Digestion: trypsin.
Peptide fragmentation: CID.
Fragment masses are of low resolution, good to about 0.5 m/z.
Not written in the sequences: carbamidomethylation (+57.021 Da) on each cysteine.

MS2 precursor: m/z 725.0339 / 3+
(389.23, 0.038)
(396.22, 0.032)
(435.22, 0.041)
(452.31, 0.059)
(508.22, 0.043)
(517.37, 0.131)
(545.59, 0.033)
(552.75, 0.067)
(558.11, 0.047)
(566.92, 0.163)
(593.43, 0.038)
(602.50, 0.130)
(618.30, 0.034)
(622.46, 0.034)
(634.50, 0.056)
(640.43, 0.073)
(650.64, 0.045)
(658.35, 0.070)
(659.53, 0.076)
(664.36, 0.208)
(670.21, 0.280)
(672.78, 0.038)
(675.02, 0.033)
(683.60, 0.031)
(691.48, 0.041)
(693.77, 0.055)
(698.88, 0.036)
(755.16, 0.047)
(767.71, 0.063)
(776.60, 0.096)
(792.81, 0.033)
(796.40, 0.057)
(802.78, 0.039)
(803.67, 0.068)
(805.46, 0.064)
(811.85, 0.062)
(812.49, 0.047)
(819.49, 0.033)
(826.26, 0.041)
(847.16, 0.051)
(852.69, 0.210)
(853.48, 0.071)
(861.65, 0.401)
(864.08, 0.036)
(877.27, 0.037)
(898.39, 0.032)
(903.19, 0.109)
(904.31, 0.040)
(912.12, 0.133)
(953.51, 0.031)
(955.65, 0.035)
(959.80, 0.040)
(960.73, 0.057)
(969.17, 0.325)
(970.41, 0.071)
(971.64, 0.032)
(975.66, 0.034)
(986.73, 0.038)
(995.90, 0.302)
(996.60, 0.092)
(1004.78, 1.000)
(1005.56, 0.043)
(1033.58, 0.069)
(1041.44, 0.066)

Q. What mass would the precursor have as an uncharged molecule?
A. The value is 2172.080 Da, the product of (m/z − 1.00728) and 3.

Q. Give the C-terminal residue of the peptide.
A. It is phenylalanine (F).

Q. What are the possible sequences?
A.
1) LTPHIDNLEVANSFAVTNAF	near certain, 99%

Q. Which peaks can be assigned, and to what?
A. {"452.31": "y4", "517.37": "b9++", "566.92": "b10++", "602.50": "b11++", "776.60": "b14++", "852.69": "b16-H2O++", "861.65": "b16++", "903.19": "b17-H2O++", "912.12": "b17++", "969.17": "b18++", "995.90": "b19-H2O++ or b19-NH3++", "1004.78": "b19++", "1033.58": "b9", "1041.44": "y10"}

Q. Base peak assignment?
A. The annotation at m/z 1004.78 is b19++, which stands for the first 19 residues (LTPHIDNLEVANSFAVTNA), charge 2+.